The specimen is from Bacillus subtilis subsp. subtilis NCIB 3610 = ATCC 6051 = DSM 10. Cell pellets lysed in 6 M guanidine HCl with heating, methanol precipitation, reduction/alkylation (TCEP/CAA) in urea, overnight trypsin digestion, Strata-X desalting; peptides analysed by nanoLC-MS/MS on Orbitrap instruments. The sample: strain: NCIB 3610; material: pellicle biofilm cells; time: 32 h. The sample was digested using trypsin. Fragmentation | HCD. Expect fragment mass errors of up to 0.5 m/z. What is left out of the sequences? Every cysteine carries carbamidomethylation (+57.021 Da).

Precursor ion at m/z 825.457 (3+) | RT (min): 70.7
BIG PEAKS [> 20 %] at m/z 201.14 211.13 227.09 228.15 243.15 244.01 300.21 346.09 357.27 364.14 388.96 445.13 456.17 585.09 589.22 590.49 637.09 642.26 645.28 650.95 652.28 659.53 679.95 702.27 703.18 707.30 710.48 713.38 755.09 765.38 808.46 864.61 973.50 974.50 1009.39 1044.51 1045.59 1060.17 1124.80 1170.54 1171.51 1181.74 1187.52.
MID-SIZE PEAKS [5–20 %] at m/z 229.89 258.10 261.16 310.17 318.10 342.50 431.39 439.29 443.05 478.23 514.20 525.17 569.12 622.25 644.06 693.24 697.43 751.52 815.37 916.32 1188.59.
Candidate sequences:
  LNETGSLRSPDFIAGTLLSLLEK (99%)
Mods: none
Formula: C110H184N28O36
Calculated mass: 2473.3428 Da
Matched intensity: 33%
Bond coverage: 10 of 22
Source protein: Benzil reductase ((S)-benzoin forming) (yueD, O32099)
Position in protein: 207-229
Taxon: Bacillus subtilis
Interpreted peaks: [(228.15, "b2"), (258.10, "y2-H2O or b5++"), (589.22, "y5"), (659.53, "b12++"), (702.27, "y6"), (703.18, "y6 isotope"), (710.48, "y13++"), (751.52, "b14++"), (815.37, "y7"), (973.50, "y9"), (974.50, "y9 isotope"), (1009.39, "y19++"), (1044.51, "y10"), (1170.54, "b11"), (1171.51, "b11 isotope")]